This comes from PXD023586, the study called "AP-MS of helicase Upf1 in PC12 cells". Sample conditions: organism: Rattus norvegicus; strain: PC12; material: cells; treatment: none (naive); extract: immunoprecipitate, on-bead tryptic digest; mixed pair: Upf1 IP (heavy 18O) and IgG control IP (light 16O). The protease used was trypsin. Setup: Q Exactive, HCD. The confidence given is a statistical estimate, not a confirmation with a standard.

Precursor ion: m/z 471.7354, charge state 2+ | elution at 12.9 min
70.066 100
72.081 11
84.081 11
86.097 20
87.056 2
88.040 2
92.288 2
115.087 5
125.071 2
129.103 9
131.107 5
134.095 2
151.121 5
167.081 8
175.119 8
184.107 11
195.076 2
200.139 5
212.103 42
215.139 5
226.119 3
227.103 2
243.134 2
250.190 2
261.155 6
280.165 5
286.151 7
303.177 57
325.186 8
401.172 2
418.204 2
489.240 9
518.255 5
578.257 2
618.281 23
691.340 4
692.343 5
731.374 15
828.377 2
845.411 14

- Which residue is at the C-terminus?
  R = arginine.

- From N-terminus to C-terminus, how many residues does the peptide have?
  It has 8 residues.

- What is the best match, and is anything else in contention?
  PNLN[Deamidated]EAQR
ID confidence: probable

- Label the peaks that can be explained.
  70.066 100 imm P
72.081 11 unknown
84.081 11 unknown
86.097 20 imm L/I
87.056 2 imm N
88.040 2 unknown
92.288 2 unknown
115.087 5 unknown
125.071 2 unknown
129.103 9 unknown
131.107 5 unknown
134.095 2 unknown
151.121 5 unknown
167.081 8 unknown
175.119 8 y1
184.107 11 a2
195.076 2 b2-NH3
200.139 5 unknown
212.103 42 b2
215.139 5 unknown
226.119 3 unknown
227.103 2 unknown
243.134 2 unknown
250.190 2 unknown
261.155 6 unknown
280.165 5 unknown
286.151 7 y2-NH3
303.177 57 y2
325.186 8 b3
401.172 2 unknown
418.204 2 unknown
489.240 9 unknown
518.255 5 unknown
578.257 2 unknown
618.281 23 y5
691.340 4 unknown
692.343 5 unknown
731.374 15 y6
828.377 2 y7-NH3
845.411 14 y7

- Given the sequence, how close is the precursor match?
  Theoretical m/z = 471.7356, thus error = -0.4 ppm.

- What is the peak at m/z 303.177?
  At m/z 303.177 the ion is y2, which denotes the last 2 residues (QR), charge 1+.